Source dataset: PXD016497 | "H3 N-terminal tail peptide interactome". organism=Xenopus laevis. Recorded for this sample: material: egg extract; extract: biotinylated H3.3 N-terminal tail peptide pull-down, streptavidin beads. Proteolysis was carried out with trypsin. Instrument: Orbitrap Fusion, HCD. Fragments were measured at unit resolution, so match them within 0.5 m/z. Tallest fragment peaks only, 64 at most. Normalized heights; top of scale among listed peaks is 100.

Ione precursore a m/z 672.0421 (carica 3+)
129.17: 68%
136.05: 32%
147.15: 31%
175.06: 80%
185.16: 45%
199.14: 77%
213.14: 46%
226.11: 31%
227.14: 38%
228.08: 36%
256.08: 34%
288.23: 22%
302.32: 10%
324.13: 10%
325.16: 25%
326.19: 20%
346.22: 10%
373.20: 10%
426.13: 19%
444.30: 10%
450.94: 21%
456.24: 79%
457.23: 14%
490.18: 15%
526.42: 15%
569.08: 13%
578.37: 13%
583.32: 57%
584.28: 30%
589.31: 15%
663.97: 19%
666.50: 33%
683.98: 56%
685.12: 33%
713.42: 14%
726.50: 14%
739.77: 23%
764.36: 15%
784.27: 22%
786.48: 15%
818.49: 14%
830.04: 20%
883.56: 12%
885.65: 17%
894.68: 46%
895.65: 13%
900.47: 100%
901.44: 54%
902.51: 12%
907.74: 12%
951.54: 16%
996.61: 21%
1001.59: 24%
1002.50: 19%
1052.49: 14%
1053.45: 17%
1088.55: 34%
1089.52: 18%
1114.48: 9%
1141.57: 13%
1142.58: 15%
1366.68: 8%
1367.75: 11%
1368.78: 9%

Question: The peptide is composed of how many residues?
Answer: Number of residues: 17.

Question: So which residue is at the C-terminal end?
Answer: Lysine, written K.

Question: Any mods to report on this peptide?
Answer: Nope.

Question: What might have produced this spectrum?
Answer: LLEYEPKSEDQVPLLLK
Estimated confidence: 0.99

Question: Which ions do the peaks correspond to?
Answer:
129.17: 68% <y1-H2O>
136.05: 32% <imm Y>
147.15: 31% <y1>
175.06: 80% <unknown>
185.16: 45% <unknown>
199.14: 77% <a2>
213.14: 46% <unknown>
226.11: 31% <unknown>
227.14: 38% <b2>
228.08: 36% <unknown>
256.08: 34% <unknown>
288.23: 22% <unknown>
302.32: 10% <unknown>
324.13: 10% <unknown>
325.16: 25% <unknown>
326.19: 20% <unknown>
346.22: 10% <unknown>
373.20: 10% <y3>
426.13: 19% <unknown>
444.30: 10% <unknown>
450.94: 21% <unknown>
456.24: 79% <y12^3>
457.23: 14% <unknown>
490.18: 15% <unknown>
526.42: 15% <unknown>
569.08: 13% <unknown>
578.37: 13% <unknown>
583.32: 57% <y5>
584.28: 30% <unknown>
589.31: 15% <unknown>
663.97: 19% <unknown>
666.50: 33% <unknown>
683.98: 56% <y12^2>
685.12: 33% <unknown>
713.42: 14% <unknown>
726.50: 14% <unknown>
739.77: 23% <unknown>
764.36: 15% <unknown>
784.27: 22% <unknown>
786.48: 15% <unknown>
818.49: 14% <unknown>
830.04: 20% <y14^2>
883.56: 12% <unknown>
885.65: 17% <y15-H2O^2>
894.68: 46% <y15^2>
895.65: 13% <unknown>
900.47: 100% <unknown>
901.44: 54% <unknown>
902.51: 12% <unknown>
907.74: 12% <unknown>
951.54: 16% <unknown>
996.61: 21% <unknown>
1001.59: 24% <unknown>
1002.50: 19% <unknown>
1052.49: 14% <unknown>
1053.45: 17% <unknown>
1088.55: 34% <unknown>
1089.52: 18% <unknown>
1114.48: 9% <unknown>
1141.57: 13% <y10>
1142.58: 15% <unknown>
1366.68: 8% <y12>
1367.75: 11% <unknown>
1368.78: 9% <unknown>

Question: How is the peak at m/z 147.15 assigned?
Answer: What appears at m/z 147.15 is y1, namely the last residue (K), charge 1+.

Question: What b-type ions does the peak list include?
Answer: b2.